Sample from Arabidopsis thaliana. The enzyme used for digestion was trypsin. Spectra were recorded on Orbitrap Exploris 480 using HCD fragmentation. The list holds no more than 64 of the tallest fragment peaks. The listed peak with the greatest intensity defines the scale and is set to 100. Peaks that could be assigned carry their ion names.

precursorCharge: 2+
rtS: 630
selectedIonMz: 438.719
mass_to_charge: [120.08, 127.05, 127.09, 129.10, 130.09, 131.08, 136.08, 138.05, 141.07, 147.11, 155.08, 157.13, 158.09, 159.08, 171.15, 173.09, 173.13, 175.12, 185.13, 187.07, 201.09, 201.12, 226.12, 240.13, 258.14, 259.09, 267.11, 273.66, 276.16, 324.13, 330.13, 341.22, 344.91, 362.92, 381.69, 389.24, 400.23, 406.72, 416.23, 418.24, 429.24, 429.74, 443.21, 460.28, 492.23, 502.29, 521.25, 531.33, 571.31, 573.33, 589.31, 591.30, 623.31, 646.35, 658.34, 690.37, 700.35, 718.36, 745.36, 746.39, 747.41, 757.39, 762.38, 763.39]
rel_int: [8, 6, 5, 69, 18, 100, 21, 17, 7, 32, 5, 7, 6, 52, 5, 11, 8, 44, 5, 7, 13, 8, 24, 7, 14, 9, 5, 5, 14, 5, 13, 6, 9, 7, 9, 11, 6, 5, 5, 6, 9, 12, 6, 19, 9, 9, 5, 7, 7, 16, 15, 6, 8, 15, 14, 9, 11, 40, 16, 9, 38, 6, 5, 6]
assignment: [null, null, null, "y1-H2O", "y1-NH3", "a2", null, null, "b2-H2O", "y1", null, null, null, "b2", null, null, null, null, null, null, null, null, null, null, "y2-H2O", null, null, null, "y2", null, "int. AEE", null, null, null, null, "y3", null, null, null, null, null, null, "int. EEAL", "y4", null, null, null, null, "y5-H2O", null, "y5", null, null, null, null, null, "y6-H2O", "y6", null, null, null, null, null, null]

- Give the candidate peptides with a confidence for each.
  SAEEALEK, probability 99%